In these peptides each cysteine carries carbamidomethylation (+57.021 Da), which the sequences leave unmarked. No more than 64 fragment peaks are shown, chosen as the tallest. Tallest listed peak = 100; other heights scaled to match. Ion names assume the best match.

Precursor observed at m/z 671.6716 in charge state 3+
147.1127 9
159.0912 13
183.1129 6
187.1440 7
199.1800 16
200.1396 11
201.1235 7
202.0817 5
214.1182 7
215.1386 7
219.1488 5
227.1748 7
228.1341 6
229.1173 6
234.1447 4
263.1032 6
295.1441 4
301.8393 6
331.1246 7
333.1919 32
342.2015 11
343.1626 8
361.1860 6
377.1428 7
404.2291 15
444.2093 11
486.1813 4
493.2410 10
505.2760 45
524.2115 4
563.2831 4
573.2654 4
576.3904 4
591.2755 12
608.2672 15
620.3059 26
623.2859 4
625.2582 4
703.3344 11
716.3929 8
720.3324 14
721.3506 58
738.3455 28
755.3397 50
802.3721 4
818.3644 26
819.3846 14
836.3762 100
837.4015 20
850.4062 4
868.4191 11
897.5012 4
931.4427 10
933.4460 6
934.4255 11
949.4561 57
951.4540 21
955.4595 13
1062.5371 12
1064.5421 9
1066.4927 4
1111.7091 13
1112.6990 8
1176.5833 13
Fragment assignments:
ion	m/z
y1	147.1127
a2	199.1800
b2	227.1748
y2	234.1447
b3	342.2015
y4	493.2410
y5	608.2672
b6	716.3929
y6	755.3397
y7-H2O	850.4062
y7	868.4191
y8	955.4595
y9-NH3	1066.4927
Matches:
1. LLDLNFVDQSIFDMQSK (0.99)
Elemental formula: C90H141N21O29S
Calculated mass: 2011.9925 Da
Explained intensity: 18%
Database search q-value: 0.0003
Protein's organism: Sordaria macrospora
Probably co-isolated: LTNDFFVNLLDTNTAWK (3+), giving b2 215.1386, y2 333.1919, y3 404.2291, b4 444.2093, y4 505.2760, b5 591.2755, b6 738.3455, b8 951.4540, b9 1064.5421

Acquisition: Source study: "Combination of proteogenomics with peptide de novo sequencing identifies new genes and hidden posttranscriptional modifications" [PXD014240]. The sample is from Sordaria macrospora. Conditions of this sample: strain: R19027 (wild type); genotype: wild type; genome: PRJNA391581; material: mycelium; time: 7 days; medium: BMM liquid medium; method: trypsin digestion, pH 8. The enzyme used for digestion was trypsin.